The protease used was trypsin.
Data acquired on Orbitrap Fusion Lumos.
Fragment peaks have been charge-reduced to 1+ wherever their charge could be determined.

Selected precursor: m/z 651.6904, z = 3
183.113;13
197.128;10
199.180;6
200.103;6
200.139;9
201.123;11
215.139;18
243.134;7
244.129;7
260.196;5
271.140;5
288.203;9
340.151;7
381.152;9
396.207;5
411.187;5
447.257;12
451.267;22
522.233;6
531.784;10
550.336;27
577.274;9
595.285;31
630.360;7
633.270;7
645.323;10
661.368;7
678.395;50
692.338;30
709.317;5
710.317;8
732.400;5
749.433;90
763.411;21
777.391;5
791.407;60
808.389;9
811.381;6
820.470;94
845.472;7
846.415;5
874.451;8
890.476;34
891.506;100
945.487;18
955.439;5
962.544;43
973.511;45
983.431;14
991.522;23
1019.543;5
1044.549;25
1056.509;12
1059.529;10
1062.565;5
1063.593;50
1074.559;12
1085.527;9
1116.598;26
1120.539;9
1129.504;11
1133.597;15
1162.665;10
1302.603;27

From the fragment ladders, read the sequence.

The precursor m/z of 651.6904 at charge 3+ translates to a neutral mass of 1952.049 Da.

The y series goes from the C-terminus, and its starting value is water plus a proton (19.018):
y2 288.203: +269.185 = a gap that fits L/I + R (order open)
y3 451.267: +163.064 = Y
y4 550.336: +99.069 = V
y5 678.395: +128.059 = Q
y6 749.433: +71.038 = A
y7 820.470: +71.037 = A
y8 891.506: +71.036 = A
y9 962.544: +71.038 = A
y10 1063.593: +101.049 = T
y11 1162.665: +99.072 = V
Spacing between the final y ion and MH+: 790.39 = a stretch of undetermined residues

b ions: N-terminus first, starting mass one proton (1.007):
b2 215.139: +214.132 = a gap that fits L/I + T (order open)
b? 595.285: +380.146 = a stretch of undetermined residues
b? 692.338: +97.053 = P
b? 791.407: +99.069 = V
b? 890.476: +99.069 = V
b? 991.522: +101.046 = T
b? 1062.565: +71.043 = A
b? 1133.597: +71.032 = A

Reading, N- to C-terminus: [214.132 Da][380.146 Da]PVVTAAAAQVY[269.185 Da] (unresolved stretches are given as masses).

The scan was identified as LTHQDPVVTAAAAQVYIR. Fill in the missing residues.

- LT: calculated 214.132, observed 214.132
- HQD: calculated 380.144, observed 380.146
- IR: calculated 269.185, observed 269.185
Peptide mass: 1952.048 Da (calculated).

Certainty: high, 99%
Interpreted peaks: 183.113 = internal-VT-H2O, 197.128 = b(2)-H2O, 200.103 = internal-AQ, 201.123 = internal-VT, 215.139 = b(2), 244.129 = internal-TAA, 271.140 = internal-AAQ, 288.203 = y(2), 381.152 = internal-HQD, 396.207 = b(7)^2, 451.267 = y(3), 531.784 = b(10)^2, 550.336 = y(4), 577.274 = b(5)-H2O, 595.285 = b(5), 661.368 = y(5)-NH3, 678.395 = y(5), 692.338 = b(6), 732.400 = y(6)-NH3, 749.433 = y(6), 763.411 = a(7), 791.407 = b(7), 820.470 = y(7), 890.476 = b(8), 891.506 = y(8), 962.544 = y(9), 973.511 = b(9)-H2O, 991.522 = b(9), 1044.549 = b(10)-H2O, 1062.565 = b(10), 1063.593 = y(10), 1133.597 = b(11), 1162.665 = y(11)